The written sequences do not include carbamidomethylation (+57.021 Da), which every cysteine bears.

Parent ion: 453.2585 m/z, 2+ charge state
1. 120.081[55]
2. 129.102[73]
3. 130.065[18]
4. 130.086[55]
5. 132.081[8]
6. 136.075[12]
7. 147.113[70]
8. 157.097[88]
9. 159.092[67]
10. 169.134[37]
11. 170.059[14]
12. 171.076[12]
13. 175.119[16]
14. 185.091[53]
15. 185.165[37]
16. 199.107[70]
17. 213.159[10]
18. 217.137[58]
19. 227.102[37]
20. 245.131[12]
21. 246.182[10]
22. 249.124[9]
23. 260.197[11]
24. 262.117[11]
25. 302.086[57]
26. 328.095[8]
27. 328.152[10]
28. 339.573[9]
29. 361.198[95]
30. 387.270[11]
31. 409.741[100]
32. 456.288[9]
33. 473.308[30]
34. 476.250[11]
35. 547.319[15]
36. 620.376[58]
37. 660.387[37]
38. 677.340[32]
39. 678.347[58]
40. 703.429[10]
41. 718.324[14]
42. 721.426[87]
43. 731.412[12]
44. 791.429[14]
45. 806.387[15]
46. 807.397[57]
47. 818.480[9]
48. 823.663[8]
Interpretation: SPTFNLVK
Reliability: high, 99%
PTMs: none
Monoisotopic mass: 904.5018 Da
Explained intensity: 44%
Bonds covered: 6 of 7
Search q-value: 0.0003
Source protein: tRNA threonylcarbamoyladenosine biosynthesis protein TsaE (BSQ49_03230, A0A3Q8CLH8)
Residues: 57-64
Order not shown by the fragments: N5-L6
Interpreted peaks:
147.11 y1
246.18 y2
473.31 y4
620.38 y5
721.43 y6
818.48 y7
409.74 y7++
185.09 b2
129.10 y1-H2O
130.09 y1-NH3
157.10 a2
476.25 int TFNL
120.08 immonium F

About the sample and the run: Conditions of this sample: organism: Liquorilactobacillus hordei; strain: TMW 1.1822; material: whole culture cells; treatment: none (single culture); time: 10 hour; medium: water kefir medium. The peptides come from proteins digested with trypsin. The instrument in this experiment was Q Exactive HF; ions were fragmented by HCD.